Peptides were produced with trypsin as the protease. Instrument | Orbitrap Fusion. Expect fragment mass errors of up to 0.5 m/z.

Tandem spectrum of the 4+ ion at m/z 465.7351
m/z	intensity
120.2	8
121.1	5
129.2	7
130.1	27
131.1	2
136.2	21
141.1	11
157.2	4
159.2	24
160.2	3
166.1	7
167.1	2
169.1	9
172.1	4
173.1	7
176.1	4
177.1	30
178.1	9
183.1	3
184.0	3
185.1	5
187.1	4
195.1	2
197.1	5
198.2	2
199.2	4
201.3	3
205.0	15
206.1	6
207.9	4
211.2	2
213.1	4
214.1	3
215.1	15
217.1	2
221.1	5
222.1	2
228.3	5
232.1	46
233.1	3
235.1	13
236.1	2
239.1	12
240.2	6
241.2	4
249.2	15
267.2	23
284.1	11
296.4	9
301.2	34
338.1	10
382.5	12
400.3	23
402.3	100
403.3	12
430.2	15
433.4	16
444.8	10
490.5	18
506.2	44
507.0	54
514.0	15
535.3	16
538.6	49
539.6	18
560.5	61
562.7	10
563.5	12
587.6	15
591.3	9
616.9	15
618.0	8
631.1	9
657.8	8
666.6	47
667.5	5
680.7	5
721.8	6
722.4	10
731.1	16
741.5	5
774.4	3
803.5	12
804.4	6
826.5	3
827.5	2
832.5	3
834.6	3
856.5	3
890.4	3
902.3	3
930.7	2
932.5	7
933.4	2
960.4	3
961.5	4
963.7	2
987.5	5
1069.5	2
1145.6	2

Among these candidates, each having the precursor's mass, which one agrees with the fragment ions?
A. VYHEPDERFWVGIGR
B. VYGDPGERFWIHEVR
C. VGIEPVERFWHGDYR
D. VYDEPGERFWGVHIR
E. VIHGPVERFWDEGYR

A, that is, VYHEPDERFWVGIGR.

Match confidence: almost certain, 99%
Fragment assignments:
232.1: y2
402.3: y4
560.5: y9 2+
666.6: y11 2+
444.8: y11 3+
731.1: y12 2+
400.3: b3
741.5: b6
514.0: b8 2+
587.6: b9 2+
506.2: b12 3+
157.2: y1-H2O
215.1: y2-NH3
235.1: a2
120.2: immonium F
136.2: immonium Y
159.2: immonium W
403.3: y4 M+1